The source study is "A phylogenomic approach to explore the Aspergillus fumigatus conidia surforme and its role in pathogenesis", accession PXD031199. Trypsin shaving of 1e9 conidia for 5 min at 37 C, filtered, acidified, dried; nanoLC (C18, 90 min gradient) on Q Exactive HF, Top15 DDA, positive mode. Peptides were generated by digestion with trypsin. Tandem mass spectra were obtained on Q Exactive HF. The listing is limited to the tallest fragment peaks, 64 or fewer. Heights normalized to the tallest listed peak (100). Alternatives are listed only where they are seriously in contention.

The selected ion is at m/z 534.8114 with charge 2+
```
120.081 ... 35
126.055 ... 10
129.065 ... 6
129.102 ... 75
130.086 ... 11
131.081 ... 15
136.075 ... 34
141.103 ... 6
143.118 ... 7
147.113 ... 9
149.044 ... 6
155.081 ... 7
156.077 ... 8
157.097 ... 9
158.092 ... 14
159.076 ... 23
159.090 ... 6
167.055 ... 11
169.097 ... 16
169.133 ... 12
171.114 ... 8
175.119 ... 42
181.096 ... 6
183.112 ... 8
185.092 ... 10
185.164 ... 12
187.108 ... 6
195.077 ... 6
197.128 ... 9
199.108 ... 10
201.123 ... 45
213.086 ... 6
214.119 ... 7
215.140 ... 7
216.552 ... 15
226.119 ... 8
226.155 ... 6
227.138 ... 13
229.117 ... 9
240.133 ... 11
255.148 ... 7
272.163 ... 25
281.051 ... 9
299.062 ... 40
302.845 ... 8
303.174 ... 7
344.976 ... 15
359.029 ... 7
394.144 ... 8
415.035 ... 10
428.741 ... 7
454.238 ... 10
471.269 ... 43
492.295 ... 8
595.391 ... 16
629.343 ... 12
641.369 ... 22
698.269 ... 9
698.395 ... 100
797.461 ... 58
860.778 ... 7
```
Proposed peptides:
- SAIVGGLPAAGR, probability 99%
Modifications: none
Chemical formula: C46H81N15O14
Monoisotopic mass: 1067.6087 Da
Precursor mass error: -0.5 ppm
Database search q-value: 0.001
Observed mass: 1067.608 Da
Order taken from the database: S1-A2, G6-L7, P8-A9, A10-G11
Interpreted peaks:
a2: 131.081
y1-NH3: 158.092
b2: 159.076
y1: 175.119
internal-VGG: 214.119
internal-PAA: 240.133
b3: 272.163
y3: 303.174
y5-NH3: 454.238
y5: 471.269
y7: 641.369
y8: 698.395
y9: 797.461